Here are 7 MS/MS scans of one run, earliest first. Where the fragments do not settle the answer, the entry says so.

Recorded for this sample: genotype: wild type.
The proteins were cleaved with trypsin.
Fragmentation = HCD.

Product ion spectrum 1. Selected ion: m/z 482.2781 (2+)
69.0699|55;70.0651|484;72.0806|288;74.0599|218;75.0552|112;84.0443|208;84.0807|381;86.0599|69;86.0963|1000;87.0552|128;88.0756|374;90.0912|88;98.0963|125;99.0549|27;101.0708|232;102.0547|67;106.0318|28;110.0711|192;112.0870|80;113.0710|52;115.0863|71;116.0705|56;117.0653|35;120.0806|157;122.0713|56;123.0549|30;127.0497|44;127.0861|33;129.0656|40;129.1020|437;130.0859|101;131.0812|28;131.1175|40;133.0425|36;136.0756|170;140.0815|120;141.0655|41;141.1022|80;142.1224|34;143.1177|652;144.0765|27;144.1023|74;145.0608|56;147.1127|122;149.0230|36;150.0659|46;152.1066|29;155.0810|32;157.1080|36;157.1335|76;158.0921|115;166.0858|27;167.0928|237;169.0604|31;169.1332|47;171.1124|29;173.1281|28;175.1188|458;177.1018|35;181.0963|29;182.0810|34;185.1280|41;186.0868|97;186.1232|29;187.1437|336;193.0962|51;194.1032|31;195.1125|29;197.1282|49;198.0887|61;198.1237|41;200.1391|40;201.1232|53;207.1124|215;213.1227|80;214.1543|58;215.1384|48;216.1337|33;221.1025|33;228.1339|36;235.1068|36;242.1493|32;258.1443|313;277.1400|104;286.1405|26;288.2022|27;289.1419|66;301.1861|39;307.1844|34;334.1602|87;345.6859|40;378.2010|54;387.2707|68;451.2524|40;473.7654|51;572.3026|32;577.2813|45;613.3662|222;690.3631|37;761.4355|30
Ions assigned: -
Peptide: no confident match
Precursor neutral mass: 962.542 Da

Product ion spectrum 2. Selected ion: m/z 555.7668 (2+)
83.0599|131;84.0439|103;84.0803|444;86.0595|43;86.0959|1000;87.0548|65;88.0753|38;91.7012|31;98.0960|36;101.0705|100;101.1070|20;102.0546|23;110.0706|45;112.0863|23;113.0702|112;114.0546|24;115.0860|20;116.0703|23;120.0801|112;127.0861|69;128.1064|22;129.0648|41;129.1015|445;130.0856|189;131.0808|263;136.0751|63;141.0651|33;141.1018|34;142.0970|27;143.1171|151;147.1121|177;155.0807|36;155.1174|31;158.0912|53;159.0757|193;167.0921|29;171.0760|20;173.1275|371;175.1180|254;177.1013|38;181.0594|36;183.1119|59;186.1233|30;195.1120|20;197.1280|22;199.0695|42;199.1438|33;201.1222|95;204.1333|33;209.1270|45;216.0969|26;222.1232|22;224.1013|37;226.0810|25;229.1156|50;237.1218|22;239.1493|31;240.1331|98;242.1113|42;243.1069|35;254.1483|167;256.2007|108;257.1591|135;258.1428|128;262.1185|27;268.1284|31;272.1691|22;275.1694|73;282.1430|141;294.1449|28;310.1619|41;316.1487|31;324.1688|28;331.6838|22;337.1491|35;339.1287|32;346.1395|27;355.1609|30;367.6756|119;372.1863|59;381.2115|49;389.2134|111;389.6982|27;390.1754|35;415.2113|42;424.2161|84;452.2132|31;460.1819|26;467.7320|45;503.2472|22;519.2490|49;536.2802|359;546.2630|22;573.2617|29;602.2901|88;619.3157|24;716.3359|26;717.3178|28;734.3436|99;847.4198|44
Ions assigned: 84.0439 (imm(Q-17)), 84.0803 (imm(K-17)), 86.0959 (imm(L/I)), 87.0548 (imm(N)), 101.0705 (imm(Q)), 101.1070 (imm(K)), 120.0801 (imm(F)), 129.1015 (y1-18), 130.0856 (y1-17), 131.0808 (a2), 141.0651 (b2-18), 147.1121 (y1), 159.0757 (b2), 254.1483 (b3-18), 257.1591 (y2-18), 258.1428 (y2-17), 275.1694 (y2), 316.1487 (SLD internal), 372.1863 (y3-17), 389.2134 (y3), 390.1754 (FNQ internal), 519.2490 (y4-17), 536.2802 (y4)
Peptide: ASLDM[Carbamidomethyl]FNQK
ID confidence: 0.65
Close rivals: ASLD[Carbamidomethyl]MFNQK (confidence 0.15); [Carbamidomethyl]-ASLDMFNQK (confidence 0.05)
Precursor neutral mass: 1109.519 Da

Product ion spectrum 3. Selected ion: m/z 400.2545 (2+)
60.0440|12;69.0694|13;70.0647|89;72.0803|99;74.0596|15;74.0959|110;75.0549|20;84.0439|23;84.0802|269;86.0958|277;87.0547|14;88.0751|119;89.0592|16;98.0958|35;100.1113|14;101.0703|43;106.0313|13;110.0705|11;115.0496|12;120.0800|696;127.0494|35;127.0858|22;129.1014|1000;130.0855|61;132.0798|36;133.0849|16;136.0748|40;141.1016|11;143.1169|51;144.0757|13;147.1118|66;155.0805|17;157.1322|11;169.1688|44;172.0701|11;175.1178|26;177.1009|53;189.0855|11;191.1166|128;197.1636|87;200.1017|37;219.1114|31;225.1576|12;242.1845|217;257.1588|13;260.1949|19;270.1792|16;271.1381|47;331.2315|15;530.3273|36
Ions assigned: 72.0803 (imm(V)), 84.0439 (imm(Q-17)), 84.0802 (imm(K-17)), 86.0958 (imm(L/I)), 101.0703 (imm(Q)), 129.1014 (a1), 130.0855 (y1-17), 147.1118 (y1), 200.1017 (AQ internal), 242.1845 (a2), 260.1949 (y2), 270.1792 (b2), 271.1381 (AQA internal), 331.2315 (y3), 530.3273 (y5)
Peptide: [Carbamidomethyl]-VIAQALK
ID confidence: 0.50
Close rivals: another sequence or form (confidence 0.50)
Precursor neutral mass: 798.494 Da

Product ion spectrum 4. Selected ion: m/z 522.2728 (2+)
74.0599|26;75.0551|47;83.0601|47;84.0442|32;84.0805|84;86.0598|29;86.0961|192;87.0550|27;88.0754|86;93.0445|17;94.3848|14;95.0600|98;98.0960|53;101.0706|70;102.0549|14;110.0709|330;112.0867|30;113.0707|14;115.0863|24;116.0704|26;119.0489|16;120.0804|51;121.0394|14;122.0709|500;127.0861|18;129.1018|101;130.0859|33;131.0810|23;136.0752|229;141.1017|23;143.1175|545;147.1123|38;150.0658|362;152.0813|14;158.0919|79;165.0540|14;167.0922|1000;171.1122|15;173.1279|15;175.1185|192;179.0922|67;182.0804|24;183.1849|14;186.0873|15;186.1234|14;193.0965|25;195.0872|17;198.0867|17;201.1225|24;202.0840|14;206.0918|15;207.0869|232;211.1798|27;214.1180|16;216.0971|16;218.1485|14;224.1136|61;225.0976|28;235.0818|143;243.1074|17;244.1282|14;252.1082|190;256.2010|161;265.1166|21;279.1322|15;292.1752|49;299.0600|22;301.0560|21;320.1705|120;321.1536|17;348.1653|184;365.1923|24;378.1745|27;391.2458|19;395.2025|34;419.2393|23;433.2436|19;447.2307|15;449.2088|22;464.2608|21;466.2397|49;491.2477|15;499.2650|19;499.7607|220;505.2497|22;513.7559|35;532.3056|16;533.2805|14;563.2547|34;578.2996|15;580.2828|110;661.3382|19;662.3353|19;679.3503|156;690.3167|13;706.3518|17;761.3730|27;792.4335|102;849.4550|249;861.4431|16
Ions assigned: 86.0961 (imm(L/I)), 87.0550 (imm(N)), 110.0709 (imm(H)), 112.0867 (imm(R-17)), 136.0752 (imm(Y)), 143.1175 (GL-28 internal), 158.0919 (y1-17), 167.0922 (a1), 171.1122 (GL internal), 175.1185 (y1), 186.0873 (NA internal), 186.1234 (VN-28 internal), 195.0872 (b1), 214.1180 (VN internal), 224.1136 (a2), 243.1074 (NAG internal), 252.1082 (b2), 320.1705 (y2-18), 321.1536 (y2-17), 365.1923 (b3), 378.1745 (y3-17), 395.2025 (y3), 449.2088 (y4-17), 464.2608 (b4), 466.2397 (y4), 513.7559 (prec-17^2+), 563.2547 (y5-17), 578.2996 (b5), 580.2828 (y5), 679.3503 (y6), 792.4335 (y7), 849.4550 (y8)
Peptide: [Carbamidomethyl]-HGLVNAGYR
ID confidence: 0.75
Close rivals: H[Carbamidomethyl]GLVNAGYR (confidence 0.15)
Precursor neutral mass: 1042.531 Da

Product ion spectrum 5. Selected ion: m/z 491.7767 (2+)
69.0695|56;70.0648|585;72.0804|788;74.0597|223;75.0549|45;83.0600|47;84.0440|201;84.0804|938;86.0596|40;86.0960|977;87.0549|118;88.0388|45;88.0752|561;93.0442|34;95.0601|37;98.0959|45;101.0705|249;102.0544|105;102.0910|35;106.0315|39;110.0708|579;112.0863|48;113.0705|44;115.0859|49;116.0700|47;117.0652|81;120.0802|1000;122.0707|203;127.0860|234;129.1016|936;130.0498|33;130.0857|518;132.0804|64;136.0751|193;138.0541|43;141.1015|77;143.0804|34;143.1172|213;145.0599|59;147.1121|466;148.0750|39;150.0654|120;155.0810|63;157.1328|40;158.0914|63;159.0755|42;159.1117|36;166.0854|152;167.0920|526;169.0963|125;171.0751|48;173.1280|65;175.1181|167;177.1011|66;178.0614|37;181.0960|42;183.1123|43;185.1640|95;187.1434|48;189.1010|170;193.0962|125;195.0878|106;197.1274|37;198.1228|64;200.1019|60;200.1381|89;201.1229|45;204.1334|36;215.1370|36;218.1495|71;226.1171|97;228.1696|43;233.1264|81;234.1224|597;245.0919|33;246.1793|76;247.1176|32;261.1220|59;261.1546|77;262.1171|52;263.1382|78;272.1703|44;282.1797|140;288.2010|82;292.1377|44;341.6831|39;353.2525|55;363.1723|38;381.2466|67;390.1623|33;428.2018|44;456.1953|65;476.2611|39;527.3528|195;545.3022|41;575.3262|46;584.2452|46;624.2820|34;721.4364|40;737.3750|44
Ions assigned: 70.0648 (imm(P)), 72.0804 (imm(V)), 84.0804 (imm(K-17)), 86.0960 (imm(L/I)), 87.0549 (a1), 110.0708 (imm(H)), 120.0802 (imm(F)), 129.1016 (y1-18), 130.0857 (y1-17), 141.1015 (PA-28 internal), 147.1121 (y1), 167.0920 (GH-28 internal), 169.0963 (PA internal), 195.0878 (GH internal), 228.1696 (y2-18), 234.1224 (a2), 246.1793 (y2), 262.1171 (b2), 282.1797 (PAL internal), 292.1377 (GHP internal), 381.2466 (PALV internal), 428.2018 (a4), 456.1953 (b4), 527.3528 (y5), 624.2820 (b6), 721.4364 (y7), 737.3750 (b7)
Peptide: [Carbamidomethyl]-GFGHPALVK
ID confidence: 0.30
Close rivals: GFGH[Carbamidomethyl]PALVK (confidence 0.05); another sequence or form (confidence 0.65)
Precursor neutral mass: 981.539 Da

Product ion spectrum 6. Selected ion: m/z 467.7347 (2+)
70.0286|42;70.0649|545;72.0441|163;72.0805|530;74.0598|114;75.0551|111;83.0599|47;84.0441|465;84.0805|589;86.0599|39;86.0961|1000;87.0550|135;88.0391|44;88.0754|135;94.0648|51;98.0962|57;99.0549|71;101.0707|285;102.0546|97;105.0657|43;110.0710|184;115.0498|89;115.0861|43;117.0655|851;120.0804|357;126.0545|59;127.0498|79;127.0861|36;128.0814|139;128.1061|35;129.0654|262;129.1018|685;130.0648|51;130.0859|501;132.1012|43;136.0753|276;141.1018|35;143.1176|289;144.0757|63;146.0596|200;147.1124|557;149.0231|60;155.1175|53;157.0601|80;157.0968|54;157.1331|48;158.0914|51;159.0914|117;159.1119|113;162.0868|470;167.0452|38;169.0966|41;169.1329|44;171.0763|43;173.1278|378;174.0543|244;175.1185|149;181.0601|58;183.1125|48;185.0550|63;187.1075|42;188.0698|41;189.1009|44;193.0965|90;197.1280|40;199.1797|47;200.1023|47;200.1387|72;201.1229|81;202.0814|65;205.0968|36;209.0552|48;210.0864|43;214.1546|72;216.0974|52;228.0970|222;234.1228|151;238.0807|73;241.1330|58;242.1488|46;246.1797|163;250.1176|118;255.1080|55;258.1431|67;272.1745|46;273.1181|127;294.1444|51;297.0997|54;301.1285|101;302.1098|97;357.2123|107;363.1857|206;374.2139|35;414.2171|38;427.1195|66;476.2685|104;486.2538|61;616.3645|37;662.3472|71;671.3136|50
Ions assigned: 84.0441 (imm(E-18)), 84.0805 (imm(K-17)), 86.0961 (imm(L/I)), 101.0707 (imm(Q)), 102.0546 (imm(E)), 117.0655 (a1), 129.1018 (y1-18), 130.0859 (y1-17), 147.1124 (y1), 159.0914 (imm(W)), 255.1080 (b2-18), 258.1431 (y2-18), 273.1181 (b2), 363.1857 (y3), 476.2685 (y4), 662.3472 (y5)
Peptide: [Carbamidomethyl]-SQWLSEK
ID confidence: 0.45
Close rivals: another sequence or form (confidence 0.55)
Precursor neutral mass: 933.455 Da

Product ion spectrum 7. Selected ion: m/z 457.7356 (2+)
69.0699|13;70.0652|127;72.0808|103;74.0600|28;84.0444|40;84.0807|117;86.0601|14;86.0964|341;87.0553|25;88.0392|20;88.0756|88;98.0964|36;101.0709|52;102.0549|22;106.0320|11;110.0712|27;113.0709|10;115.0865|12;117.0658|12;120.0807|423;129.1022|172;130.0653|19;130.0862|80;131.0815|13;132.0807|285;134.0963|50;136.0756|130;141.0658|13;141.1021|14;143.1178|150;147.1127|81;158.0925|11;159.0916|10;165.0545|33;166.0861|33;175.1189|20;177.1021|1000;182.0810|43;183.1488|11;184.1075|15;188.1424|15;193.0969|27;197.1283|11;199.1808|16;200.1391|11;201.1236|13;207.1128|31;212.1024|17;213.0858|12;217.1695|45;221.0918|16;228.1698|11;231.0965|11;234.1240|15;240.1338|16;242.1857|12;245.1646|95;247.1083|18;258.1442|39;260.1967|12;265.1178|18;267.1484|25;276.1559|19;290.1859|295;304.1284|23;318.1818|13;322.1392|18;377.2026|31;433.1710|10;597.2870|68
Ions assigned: 74.0600 (imm(T)), 84.0444 (imm(E-18)), 84.0807 (imm(K-17)), 86.0964 (imm(L/I)), 102.0549 (imm(E)), 120.0807 (imm(F)), 129.1022 (y1-18), 130.0862 (y1-17), 136.0756 (imm(Y)), 147.1127 (y1), 177.1021 (a1), 193.0969 (GY-28 internal), 213.0858 (TE-18 internal), 221.0918 (GY internal), 231.0965 (TE internal), 247.1083 (YT-18 internal), 258.1442 (y2-18), 265.1178 (YT internal), 276.1559 (y2), 290.1859 (a2), 304.1284 (GYT-18 internal), 318.1818 (b2), 322.1392 (GYT internal), 377.2026 (y3), 597.2870 (y5)
Peptide: [Carbamidomethyl]-FLGYTEK
ID confidence: 0.35
Close rivals: another sequence or form (confidence 0.65)
Precursor neutral mass: 913.457 Da